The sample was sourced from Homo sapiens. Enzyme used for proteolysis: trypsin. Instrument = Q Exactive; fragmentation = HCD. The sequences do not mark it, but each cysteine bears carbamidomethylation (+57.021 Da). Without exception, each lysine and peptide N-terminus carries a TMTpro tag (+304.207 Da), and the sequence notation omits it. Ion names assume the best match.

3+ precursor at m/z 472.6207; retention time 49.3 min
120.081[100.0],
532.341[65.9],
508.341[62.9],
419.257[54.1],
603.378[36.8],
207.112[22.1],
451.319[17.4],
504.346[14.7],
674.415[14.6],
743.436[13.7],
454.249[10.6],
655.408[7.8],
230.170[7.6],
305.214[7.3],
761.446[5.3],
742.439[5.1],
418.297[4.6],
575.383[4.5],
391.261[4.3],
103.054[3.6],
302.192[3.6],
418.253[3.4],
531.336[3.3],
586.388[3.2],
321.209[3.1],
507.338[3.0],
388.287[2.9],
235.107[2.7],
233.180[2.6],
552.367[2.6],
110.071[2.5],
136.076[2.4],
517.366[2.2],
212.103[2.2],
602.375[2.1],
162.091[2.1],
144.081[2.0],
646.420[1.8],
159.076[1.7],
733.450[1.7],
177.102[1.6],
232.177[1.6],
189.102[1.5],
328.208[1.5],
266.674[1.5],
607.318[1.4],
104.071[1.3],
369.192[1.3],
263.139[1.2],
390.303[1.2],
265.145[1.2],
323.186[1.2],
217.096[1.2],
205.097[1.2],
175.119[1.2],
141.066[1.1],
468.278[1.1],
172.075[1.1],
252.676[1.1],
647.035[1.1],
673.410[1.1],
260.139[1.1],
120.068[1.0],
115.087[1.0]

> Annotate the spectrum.
120.081 -> imm F, 141.066 -> int(AS-H2O), 159.076 -> int(AS), 177.102 -> int(FG-CO), 205.097 -> int(FG), 207.112 -> int(SF-CO), 217.096 -> int(SF-H2O), 235.107 -> int(SF), 305.214 -> whole tag, 328.208 -> y(3)++, 391.261 -> a(1), 419.257 -> b(1), 451.319 -> y(1), 504.346 -> a(2), 508.341 -> y(2), 532.341 -> b(2), 575.383 -> a(3), 603.378 -> b(3), 646.420 -> a(4), 655.408 -> y(3), 674.415 -> b(4), 733.450 -> a(5), 742.439 -> y(4), 743.436 -> b(5)-H2O, 761.446 -> b(5)

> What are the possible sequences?
NLAASFGK
Assignment confidence: confident

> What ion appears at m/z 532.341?
At m/z 532.341: b(2), corresponding to the first 2 residues (NL), charge 1+.

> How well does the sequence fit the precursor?
Calculated m/z 472.6216 implies an error of -1.9 ppm.